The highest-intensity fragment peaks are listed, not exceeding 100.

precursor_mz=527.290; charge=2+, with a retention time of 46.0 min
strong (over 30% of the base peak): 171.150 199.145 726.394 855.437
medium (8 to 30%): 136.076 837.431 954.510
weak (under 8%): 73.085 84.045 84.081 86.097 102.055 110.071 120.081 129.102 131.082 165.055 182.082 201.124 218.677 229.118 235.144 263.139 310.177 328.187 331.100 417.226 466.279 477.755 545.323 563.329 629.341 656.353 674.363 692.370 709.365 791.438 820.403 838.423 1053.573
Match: VVEPYRKY
Match probability: 99%
Elemental formula: C50H76N12O13
Theoretical neutral mass: 1052.5655 Da
Explained intensity: 89%
Cleavages seen: 7 of 7
Protein's organism: Homo sapiens
Neutral mass: 1052.565 Da
Order not shown by the fragments: none
Peaks accounted for:
immonium E-H2O	84.045
immonium K-NH3	84.081
immonium E	102.055
immonium Y	136.076
a2	171.150
y1	182.082
b2	199.145
int. VE-CO	201.124
int. VE	229.118
y2	310.177
b3	328.187
int. PYR	417.226
y3	466.279
y7++	477.755
int. PYRK	545.323
y4	629.341
y5-NH3	709.365
y5	726.394
y6-H2O	837.431
y6	855.437
y7	954.510
precursor	1053.573

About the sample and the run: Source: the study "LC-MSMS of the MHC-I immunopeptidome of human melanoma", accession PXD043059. Source species: Homo sapiens. The study maps the MHC class I immunopeptidome of human melanoma to identify tumor antigens for immunotherapy. HLA class I-bound peptides were immunopurified and sequenced by LC-MS/MS, and the peptides were identified against sample-specific databases built from RNA-sequencing. The deposited runs come from several melanoma samples (cell lines or tumor tissues), each injected once or twice, with no treatment groups. Take into account that no protease digestion was applied to these peptides. The instrument in this experiment was orbitrap.